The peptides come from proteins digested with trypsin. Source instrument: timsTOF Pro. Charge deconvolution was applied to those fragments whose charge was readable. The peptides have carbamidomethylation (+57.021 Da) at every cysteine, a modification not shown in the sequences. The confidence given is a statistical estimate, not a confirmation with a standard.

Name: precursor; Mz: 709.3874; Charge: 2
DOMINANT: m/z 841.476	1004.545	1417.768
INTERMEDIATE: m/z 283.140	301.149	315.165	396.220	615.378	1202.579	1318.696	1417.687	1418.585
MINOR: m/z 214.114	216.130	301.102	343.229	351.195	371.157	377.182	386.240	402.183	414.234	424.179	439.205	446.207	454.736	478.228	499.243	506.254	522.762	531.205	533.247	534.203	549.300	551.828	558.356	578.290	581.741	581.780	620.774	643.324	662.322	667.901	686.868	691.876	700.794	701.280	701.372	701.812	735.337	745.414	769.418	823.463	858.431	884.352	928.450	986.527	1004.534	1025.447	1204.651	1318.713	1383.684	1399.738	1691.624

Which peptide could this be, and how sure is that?
VNSLYPEGSKPVK
Est. probability: 0.99

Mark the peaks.
214.11 is b2 | 283.14 is b3-H2O | 301.15 is b3 | 315.17 is NSL internal | 343.23 is y3 | 386.24 is a4 | 396.22 is b4-H2O | 414.23 is b4 | 478.23 is NSLY internal | 558.36 is y5 | 578.29 is b11-NH3 2+ | 615.38 is y6 | 823.46 is y8-H2O | 841.48 is y8 | 986.53 is y9-H2O | 1004.55 is y9 | 1204.65 is y11 | 1318.70 is y12 | 1417.77 is prec

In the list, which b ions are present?
b2, b3 and b4.

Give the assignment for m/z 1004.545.
mz=1004.545; ion=y9; description=the last 9 residues (YPEGSKPVK), charge 1+

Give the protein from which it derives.
Transgelin (Tagln, P37804), residues 66 to 78.